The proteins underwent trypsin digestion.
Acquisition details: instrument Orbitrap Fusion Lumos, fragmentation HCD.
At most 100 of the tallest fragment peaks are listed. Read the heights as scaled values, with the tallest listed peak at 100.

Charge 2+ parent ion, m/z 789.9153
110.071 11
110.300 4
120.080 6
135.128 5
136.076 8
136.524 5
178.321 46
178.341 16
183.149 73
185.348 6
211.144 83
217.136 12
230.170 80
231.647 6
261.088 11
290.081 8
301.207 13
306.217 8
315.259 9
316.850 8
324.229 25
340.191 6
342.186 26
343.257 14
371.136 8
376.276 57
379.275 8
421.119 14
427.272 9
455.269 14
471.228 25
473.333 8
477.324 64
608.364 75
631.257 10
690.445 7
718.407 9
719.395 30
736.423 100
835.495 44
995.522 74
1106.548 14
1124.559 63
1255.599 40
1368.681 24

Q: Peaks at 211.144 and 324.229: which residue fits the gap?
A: It works out to 113.085, which fits leucine or isoleucine (L/I) (residue mass 113.084).

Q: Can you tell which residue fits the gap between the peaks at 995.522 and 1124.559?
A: They sit 129.037 apart, and that matches glutamate (E) (residue mass 129.043).

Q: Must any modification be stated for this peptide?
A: Yes, it bears carbamidomethylation on C6 and a TMT 6/10/11-plex tag on K11.

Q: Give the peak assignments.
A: 183.149 is a2, 211.144 is b2, 230.170 is cleaved tag, 261.088 is int ME, 290.081 is int EC(cam), 306.217 is b3-H2O, 324.229 is b3, 342.186 is int PLM, 376.276 is y1, 421.119 is int MEC(cam), 427.272 is a4, 455.269 is b4, 471.228 is int PLME, 477.324 is y2, 608.364 is y3, 631.257 is int PLMEC(cam), 718.407 is y4-H2O, 719.395 is y4-NH3, 736.423 is y4, 835.495 is y5, 995.522 is y6, 1106.548 is y7-H2O, 1124.559 is y7, 1255.599 is y8, 1368.681 is y9

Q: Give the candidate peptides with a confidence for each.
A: LPLMEC(cam)VQMTK(tmt) (confidence 99%)

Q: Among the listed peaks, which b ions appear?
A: b2, b3 and b4.

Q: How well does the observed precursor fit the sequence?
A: The m/z should be 789.9164 in theory, so the error is -1.4 ppm.